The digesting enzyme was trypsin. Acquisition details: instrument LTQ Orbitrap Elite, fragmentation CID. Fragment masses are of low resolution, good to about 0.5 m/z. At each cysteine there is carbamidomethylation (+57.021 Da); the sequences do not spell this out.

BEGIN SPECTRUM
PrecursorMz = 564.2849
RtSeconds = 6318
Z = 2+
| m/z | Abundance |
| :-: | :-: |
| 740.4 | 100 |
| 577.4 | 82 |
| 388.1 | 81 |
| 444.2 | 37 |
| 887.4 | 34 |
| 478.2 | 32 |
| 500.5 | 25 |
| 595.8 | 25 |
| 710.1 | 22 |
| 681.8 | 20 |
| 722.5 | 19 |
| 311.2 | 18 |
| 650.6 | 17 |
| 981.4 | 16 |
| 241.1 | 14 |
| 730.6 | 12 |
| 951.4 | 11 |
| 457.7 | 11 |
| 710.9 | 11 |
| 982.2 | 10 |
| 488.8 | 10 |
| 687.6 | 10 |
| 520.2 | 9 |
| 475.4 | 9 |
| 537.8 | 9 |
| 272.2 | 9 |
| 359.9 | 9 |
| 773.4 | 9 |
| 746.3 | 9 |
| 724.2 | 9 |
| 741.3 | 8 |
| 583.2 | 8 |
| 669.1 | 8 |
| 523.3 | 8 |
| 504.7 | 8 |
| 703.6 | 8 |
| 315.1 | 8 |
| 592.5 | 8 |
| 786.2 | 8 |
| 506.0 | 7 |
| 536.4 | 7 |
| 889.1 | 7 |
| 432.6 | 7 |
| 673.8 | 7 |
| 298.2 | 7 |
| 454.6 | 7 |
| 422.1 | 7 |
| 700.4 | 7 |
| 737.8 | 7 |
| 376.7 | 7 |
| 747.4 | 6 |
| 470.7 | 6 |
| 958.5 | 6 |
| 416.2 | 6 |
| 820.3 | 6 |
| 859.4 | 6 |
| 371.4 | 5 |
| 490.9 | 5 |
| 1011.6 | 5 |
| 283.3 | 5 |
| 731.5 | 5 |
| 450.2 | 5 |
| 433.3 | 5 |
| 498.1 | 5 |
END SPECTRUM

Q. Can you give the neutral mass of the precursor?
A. 1126.555 Da = 2 × (m/z − 1.00728).

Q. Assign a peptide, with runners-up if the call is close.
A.
1. [+27.9949]-VLFYVDSEK - 90%

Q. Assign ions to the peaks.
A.
b2	241.1
b3	388.1
y7 2+	444.2
y4	478.2
y5	577.4
y6	740.4
y6 iso1	741.3
y7	887.4
b8	981.4
b8 iso1	982.2

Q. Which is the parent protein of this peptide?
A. Complement component C7 (C7, P10643), residues 315 to 323.